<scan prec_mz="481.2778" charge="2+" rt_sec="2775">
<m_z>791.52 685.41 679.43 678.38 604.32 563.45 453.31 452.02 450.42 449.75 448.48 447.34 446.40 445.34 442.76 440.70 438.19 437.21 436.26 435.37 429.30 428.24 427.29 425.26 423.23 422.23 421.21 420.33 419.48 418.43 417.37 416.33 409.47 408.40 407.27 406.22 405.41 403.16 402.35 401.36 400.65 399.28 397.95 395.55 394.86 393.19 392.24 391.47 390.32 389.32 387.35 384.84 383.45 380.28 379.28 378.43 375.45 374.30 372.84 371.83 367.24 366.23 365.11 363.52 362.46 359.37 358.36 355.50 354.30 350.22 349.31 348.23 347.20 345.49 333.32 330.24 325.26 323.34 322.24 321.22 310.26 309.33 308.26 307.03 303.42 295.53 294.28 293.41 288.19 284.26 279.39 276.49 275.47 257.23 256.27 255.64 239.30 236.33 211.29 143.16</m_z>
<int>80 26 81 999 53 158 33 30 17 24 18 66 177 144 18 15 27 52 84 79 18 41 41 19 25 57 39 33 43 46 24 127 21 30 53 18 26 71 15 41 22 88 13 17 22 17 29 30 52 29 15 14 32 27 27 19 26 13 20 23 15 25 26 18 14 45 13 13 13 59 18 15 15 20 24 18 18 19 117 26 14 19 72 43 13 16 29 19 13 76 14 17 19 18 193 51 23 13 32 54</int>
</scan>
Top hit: (cam)-IIDFGLAR
Est. probability: 30%
Other candidates: (cam)-ILDFGLAR [30%]; (cam)-LIDFGLAR [30%]
Ion assignments, taking the likeliest candidate: 143.16 is a1 | 256.27 is a2 | 284.26 is b2 | 359.37 is y3 | 399.28 is b3 | 416.33 is y4 | 417.37 is y4 isotope | 563.45 is y5 | 678.38 is y6 | 679.43 is y6 isotope | 791.52 is y7

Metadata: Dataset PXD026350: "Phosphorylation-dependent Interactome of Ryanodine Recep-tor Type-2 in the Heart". In terms of species, the sample is from Mus musculus. Sample conditions: material: heart ventricle lysate; treatment: anti-RyR2 antibody. Protease used: trypsin. Note that the data were acquired on LTQ Orbitrap Discovery with CID fragmentation. The fragment scans are low resolution (about ±0.5 m/z).